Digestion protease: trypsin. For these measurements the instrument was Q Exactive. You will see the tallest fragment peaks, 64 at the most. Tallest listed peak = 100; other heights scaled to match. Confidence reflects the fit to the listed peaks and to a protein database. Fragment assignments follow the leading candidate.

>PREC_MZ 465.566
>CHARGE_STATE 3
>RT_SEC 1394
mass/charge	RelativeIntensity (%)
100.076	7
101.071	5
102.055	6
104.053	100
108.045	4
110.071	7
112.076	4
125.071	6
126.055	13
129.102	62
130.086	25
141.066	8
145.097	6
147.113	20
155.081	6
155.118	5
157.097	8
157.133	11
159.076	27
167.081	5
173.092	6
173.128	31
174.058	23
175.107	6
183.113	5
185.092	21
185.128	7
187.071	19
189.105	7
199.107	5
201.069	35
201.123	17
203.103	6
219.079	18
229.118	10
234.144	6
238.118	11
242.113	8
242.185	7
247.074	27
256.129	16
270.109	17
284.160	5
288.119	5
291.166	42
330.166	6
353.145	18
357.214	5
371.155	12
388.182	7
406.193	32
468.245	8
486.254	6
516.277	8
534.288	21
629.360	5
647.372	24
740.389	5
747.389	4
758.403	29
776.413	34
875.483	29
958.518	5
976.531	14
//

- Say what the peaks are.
  147.113 is y1 +K, 234.144 is y2 +S, 291.166 is y3 +G, 406.193 is y4 +D, 534.288 is y5 +K, 647.372 is y6 +L, 776.413 is y7 +E, 875.483 is y8 +V, 976.531 is y9 +T, 247.074 is b2 +MD, 129.102 is y1-H2O, 130.086 is y1-NH3, 388.182 is y4-H2O, 516.277 is y5-H2O, 629.360 is y6-H2O, 758.403 is y7-H2O, 958.518 is y9-H2O, 219.079 is a2, 145.097 is internal AT-CO, 155.081 is internal AT-H2O, 159.076 is internal DA-CO, 173.092 is internal AT, 173.128 is internal TV-CO, 175.107 is internal TT-CO, 183.113 is internal TV-H2O, 185.092 is internal TT-H2O, 187.071 is internal DA, 201.123 is internal TV, 203.103 is internal TT, 229.118 is internal VE, 242.185 is internal LK, 270.109 is internal DAT-H2O, 288.119 is internal DAT, 330.166 is internal TVE, 357.214 is internal LKD, 486.254 is internal ELKD, 102.055 is imm. E, 104.053 is imm. M

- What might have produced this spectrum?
  MDATTVELKDGSK - confident

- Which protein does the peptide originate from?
  NADH dehydrogenase-like protein yjlD (yjlD, A0A0B6APD9), residues 234 to 246.

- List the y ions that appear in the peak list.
  y1, y2, y3, y4, y5, y6, y7, y8 and y9.